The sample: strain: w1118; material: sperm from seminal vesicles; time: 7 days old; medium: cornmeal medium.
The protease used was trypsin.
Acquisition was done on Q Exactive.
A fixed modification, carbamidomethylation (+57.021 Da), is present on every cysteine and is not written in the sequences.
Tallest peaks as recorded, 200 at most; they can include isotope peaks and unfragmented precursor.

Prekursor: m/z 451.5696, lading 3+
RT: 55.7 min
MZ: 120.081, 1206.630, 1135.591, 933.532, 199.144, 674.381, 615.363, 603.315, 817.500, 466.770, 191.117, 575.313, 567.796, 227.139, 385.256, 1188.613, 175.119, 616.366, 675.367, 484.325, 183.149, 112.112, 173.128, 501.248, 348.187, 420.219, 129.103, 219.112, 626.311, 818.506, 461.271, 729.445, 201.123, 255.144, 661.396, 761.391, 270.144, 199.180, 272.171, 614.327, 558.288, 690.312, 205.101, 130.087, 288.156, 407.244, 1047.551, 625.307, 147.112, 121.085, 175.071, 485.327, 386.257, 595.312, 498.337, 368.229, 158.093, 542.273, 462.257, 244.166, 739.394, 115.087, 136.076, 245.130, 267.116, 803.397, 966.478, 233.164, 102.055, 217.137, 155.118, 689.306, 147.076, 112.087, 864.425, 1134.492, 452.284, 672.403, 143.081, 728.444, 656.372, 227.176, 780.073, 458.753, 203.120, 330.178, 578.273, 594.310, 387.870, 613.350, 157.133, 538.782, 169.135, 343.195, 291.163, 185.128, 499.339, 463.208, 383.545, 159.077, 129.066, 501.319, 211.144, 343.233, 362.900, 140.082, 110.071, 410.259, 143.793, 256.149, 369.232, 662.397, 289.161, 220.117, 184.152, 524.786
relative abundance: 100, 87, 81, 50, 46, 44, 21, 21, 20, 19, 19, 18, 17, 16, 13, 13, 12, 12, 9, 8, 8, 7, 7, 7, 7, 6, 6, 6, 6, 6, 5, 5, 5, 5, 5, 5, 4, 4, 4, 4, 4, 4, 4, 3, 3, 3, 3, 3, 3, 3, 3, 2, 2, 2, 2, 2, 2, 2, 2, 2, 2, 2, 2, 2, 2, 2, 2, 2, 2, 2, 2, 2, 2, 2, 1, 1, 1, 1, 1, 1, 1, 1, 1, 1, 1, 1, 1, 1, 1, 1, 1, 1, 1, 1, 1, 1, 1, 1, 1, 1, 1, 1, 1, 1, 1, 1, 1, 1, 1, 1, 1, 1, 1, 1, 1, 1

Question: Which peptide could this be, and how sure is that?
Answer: FASDDRYILPR (prob. 0.99)

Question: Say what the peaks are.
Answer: 175.119: y1 +R, 272.171: y2 +P, 385.256: y3 +L, 498.337: y4 +I, 661.396: y5 +Y, 817.500: y6 +R, 466.770: y7²⁺ +D, 1047.551: y8 +D, 567.796: y9²⁺ +S, 603.315: y10²⁺ +A, 219.112: b2 +FA, 158.093: y1-NH3, 255.144: y2-NH3, 368.229: y3-NH3, 594.310: y10-H2O²⁺, 191.117: a2, 112.087: imm. R-NH3, 120.081: imm. F, 136.076: imm. Y, 121.085: imm. F M+1, 220.117: b2 M+1, 256.149: y2-NH3 M+1, 369.232: y3-NH3 M+1, 386.257: y3 M+1, 499.339: y4 M+1, 662.397: y5 M+1, 818.506: y6 M+1
Another precursor seems to contribute: SSIMVPLR/2 at m/z 451.76, with 175.071: b2, 288.156: b3, 484.325: y4, 615.363: y5, 728.444: y6